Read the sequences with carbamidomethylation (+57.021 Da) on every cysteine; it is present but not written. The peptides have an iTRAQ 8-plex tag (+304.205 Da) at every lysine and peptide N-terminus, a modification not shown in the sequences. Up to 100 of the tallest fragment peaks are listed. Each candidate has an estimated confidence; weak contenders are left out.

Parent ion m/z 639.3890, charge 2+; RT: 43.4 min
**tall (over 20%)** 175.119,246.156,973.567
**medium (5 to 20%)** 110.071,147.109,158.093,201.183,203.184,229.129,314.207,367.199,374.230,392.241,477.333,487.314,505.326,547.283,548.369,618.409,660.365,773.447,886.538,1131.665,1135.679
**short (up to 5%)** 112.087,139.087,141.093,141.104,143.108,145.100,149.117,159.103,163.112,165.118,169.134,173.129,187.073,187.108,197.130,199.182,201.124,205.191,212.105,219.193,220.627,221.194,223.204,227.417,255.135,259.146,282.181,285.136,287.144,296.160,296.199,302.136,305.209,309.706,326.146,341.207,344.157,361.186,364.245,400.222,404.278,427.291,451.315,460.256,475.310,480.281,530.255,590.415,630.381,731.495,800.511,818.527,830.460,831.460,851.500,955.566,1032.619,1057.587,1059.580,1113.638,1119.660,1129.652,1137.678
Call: SLLLSVN(+0.98)AR
Estimated confidence: near certain, 99%
Modifications: deamidation on N7; Molecular formula: C49[13C]7H100N15[15N]O17; Theoretical neutral mass: 1276.7658 Da; Error: -1.8 ppm; Matched intensity: 56%; Measured neutral mass: 1276.763 Da; Residues whose order the peaks leave open: none
Ion assignments:
- y2, 246.156
- y1, 175.119
- b3, 618.409
- b1, 392.241
- b2, 505.326
- y6, 660.365
- y1-NH3, 158.093
- y2-NH3, 229.129
- y8, 886.538
- y7, 773.447
- y5, 547.283
- internal LLS, 314.207
- a2, 477.333
- b2-H2O, 487.314
- b5-H2O, 800.511
- b4, 731.495
- b7, 1032.619
- a3, 590.415
- internal SVN(+0.98), 302.136
- internal LS, 201.124
- y3-NH3, 344.157
- b5, 818.527
- Imm-R-NH3, 112.087
- internal SV, 187.108
- internal LLS-H2O, 296.199
- y3, 361.186
- prec-H2O++, 630.381
- internal N(+0.98)A, 187.073
- internal LLLS, 427.291
- y4, 460.256
- internal LS-CO, 173.129
- y5-NH3, 530.255
- a1, 364.245

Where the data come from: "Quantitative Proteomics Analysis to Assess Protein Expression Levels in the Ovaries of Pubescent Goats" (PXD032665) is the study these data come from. Sample: Capra hircus. Conditions of this sample: strain: Anhui white goat; material: ovary; itraq mix: prepubertal and pubertal ovaries. The proteins were cleaved with trypsin. The instrument in this experiment was Q Exactive HF.